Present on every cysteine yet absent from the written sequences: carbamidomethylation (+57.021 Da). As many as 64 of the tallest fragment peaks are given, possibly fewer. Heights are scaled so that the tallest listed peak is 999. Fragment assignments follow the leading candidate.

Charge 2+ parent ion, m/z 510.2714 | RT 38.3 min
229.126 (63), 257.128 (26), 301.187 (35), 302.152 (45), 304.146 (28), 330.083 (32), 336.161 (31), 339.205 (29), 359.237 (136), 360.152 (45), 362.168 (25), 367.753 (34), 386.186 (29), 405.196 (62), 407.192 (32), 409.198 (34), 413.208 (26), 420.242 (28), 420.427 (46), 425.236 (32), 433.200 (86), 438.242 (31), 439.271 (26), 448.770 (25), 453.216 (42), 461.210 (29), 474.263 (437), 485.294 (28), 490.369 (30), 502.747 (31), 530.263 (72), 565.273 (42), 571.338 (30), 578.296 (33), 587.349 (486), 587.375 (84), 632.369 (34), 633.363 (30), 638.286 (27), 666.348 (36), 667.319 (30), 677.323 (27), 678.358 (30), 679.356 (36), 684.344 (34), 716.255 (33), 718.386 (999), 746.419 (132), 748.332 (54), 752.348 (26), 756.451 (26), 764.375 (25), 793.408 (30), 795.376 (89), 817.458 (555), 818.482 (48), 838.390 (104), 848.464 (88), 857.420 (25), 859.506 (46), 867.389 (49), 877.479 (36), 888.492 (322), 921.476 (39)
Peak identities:
- 359.237: y(3) +IAR
- 474.263: y(4) +D
- 587.349: y(5) +I
- 718.386: y(6) +M
- 817.458: y(7) +V
- 888.492: y(8) +A
- 302.152: b(3) +MAV
- 229.126: y(2)-NH3
Possible peptides:
1. MAVMIDIAR, probability 99%
Chemical formula: C43H78N12O12S2
Monoisotopic mass: 1018.5304 Da
Intensity explained: 57%
Cleavages seen: 6 of 8
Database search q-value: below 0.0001
From protein: Imidazolonepropionase related amidohydrolase (CCNA_02050, A0A0H3C824)
Position in protein: 307-315
Organism: Caulobacter vibrioides
Cleavage: one end was not made by the enzyme
Stretches of unproven order: I7-R9

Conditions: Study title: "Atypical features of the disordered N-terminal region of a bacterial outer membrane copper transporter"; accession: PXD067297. The sample analysed here came from Caulobacter vibrioides NA1000. Digestion enzyme: trypsin. Spectra from timsTOF Pro.